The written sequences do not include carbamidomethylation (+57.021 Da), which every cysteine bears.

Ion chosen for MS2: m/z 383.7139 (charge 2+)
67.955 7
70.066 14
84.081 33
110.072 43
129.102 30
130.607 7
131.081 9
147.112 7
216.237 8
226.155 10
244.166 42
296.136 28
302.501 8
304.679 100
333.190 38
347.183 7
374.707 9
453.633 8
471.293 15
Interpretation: TGHVQPK [99%]
Modified residues: none
Elemental formula: C33H55N11O10
Calculated monoisotopic mass: 765.4133 Da
Share of listed intensity explained: 89%
Bonds covered: 5 of 6
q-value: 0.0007
Marked peaks:
m/z 147.112: y1
m/z 244.166: y2
m/z 471.293: y4
m/z 304.679: y5^2
m/z 333.190: y6^2
m/z 296.136: b3
m/z 129.102: y1-18
m/z 226.155: y2-18
m/z 131.081: a2
m/z 374.707: precursor-18^2
m/z 70.066: immonium P
m/z 84.081: immonium K-17
m/z 110.072: immonium H

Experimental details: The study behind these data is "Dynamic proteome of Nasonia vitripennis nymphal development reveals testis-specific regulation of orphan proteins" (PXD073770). Organism of origin: Nasonia vitripennis. Cleavage enzyme: trypsin. Instrument of acquisition: Q Exactive HF.